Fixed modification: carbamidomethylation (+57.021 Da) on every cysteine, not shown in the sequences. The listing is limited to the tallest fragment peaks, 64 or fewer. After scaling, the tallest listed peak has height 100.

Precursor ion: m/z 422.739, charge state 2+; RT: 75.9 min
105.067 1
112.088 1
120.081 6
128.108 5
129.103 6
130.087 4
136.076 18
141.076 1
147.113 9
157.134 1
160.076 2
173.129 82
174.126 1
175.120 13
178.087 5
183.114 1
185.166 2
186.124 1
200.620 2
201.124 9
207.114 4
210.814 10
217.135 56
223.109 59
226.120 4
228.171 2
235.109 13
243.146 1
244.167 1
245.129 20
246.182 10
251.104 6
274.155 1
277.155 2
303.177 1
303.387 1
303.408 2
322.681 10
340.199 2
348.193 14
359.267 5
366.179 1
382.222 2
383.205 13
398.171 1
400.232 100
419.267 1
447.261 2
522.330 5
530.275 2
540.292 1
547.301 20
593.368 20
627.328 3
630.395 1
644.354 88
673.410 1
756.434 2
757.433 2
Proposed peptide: SIPFPQR (99%)
Modifications: none | Formula: C39H61N11O10 | Explained intensity: 66% | Cleavages seen: 6 of 6 | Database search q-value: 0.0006 | Source protein: 3-hydroxyacyl-CoA dehydrogenase type-2 (scu, O18404) | Residues: 214-220 | Neutral mass: 843.463 Da | Residues whose order the peaks leave open: none
Ions assigned:
105.067 1 ?
112.088 1 imm(R-NH3)
120.081 6 imm(F)
128.108 5 ?
129.103 6 ?
130.087 4 ?
136.076 18 ?
141.076 1 ?
147.113 9 ?
157.134 1 ?
160.076 2 ?
173.129 82 a(2)
174.126 1 ?
175.120 13 y(1)
178.087 5 ?
183.114 1 b(2)-H2O
185.166 2 ?
186.124 1 ?
200.620 2 ?
201.124 9 b(2)
207.114 4 ?
210.814 10 ?
217.135 56 int PF-CO
223.109 59 ?
226.120 4 int PQ
228.171 2 ?
235.109 13 ?
243.146 1 ?
244.167 1 ?
245.129 20 int PF
246.182 10 ?
251.104 6 ?
274.155 1 y(4)++
277.155 2 ?
303.177 1 y(2)
303.387 1 ?
303.408 2 ?
322.681 10 y(5)++
340.199 2 ?
348.193 14 ?
359.267 5 ?
366.179 1 ?
382.222 2 y(3)-H2O
383.205 13 y(3)-NH3
398.171 1 ?
400.232 100 y(3)
419.267 1 ?
447.261 2 ?
522.330 5 ?
530.275 2 y(4)-NH3
540.292 1 ?
547.301 20 y(4)
593.368 20 ?
627.328 3 y(5)-NH3
630.395 1 ?
644.354 88 y(5)
673.410 1 ?
756.434 2 ?
757.433 2 y(6)

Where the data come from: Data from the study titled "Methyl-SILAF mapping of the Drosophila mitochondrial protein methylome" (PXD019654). The biological source of the sample is Drosophila melanogaster. The enzyme used for digestion was trypsin. Fragmentation technique: HCD.